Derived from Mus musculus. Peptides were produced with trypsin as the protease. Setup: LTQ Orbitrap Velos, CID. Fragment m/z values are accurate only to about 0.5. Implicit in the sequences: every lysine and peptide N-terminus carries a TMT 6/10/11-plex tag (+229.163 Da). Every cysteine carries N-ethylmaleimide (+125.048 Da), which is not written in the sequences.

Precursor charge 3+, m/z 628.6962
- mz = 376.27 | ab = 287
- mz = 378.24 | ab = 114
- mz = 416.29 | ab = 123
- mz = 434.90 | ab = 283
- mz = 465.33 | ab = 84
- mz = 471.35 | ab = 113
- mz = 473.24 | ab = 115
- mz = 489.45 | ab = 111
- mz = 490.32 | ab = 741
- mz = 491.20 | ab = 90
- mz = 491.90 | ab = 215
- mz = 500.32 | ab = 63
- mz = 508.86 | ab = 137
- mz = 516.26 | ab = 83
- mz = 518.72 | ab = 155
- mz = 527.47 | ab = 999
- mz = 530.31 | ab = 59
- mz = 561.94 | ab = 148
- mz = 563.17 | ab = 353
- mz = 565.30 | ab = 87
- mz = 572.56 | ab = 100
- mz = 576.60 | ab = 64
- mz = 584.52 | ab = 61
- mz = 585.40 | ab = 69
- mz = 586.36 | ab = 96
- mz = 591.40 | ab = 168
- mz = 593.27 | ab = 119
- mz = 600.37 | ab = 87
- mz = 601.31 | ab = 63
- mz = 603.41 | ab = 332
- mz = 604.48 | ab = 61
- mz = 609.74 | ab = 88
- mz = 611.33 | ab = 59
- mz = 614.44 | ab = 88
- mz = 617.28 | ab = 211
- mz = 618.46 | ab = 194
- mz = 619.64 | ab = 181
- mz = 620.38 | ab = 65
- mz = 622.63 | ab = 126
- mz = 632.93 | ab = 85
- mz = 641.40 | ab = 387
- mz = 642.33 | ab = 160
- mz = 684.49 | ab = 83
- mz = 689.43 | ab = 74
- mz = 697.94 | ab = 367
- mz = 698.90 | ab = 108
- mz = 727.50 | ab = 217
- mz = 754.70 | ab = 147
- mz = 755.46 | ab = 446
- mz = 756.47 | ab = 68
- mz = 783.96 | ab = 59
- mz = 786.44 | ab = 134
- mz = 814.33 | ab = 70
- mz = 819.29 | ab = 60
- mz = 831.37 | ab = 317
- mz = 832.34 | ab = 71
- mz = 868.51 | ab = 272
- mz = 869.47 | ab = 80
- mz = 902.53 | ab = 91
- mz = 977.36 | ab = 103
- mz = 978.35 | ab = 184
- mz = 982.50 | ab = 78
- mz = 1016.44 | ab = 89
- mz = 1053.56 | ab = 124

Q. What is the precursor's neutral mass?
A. That works out to 1883.067 Da: (m/z − 1.00728) × 3.

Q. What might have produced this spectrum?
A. DPSLLINACLNK, 0.99

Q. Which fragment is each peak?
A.
m/z 376.27: y1
m/z 416.29: y4++
m/z 434.90: b6++
m/z 490.32: y2
m/z 491.20: y2 isotope
m/z 491.90: b7++
m/z 508.86: y6++
m/z 527.47: b8++
m/z 565.30: y7++
m/z 585.40: y3-H2O
m/z 586.36: y3-NH3
m/z 603.41: y3
m/z 604.48: y3 isotope
m/z 641.40: b9++
m/z 697.94: b10++
m/z 727.50: a5
m/z 755.46: b5
m/z 756.47: b5 isotope
m/z 814.33: y4-NH3
m/z 831.37: y4
m/z 832.34: y4 isotope
m/z 868.51: b6
m/z 869.47: b6 isotope
m/z 902.53: y5
m/z 982.50: b7
m/z 1016.44: y6
m/z 1053.56: b8

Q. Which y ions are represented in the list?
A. y1, y2, y3, y4, y5, y6 and y7.

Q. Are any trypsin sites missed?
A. None present.

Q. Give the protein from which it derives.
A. WD repeat-containing protein 13 (Wdr13, Q91V09), residues 369 to 380.

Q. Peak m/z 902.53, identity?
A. The peak at m/z 902.53 is the ion y5, which here means the last 5 residues (ACLNK), charge 1+.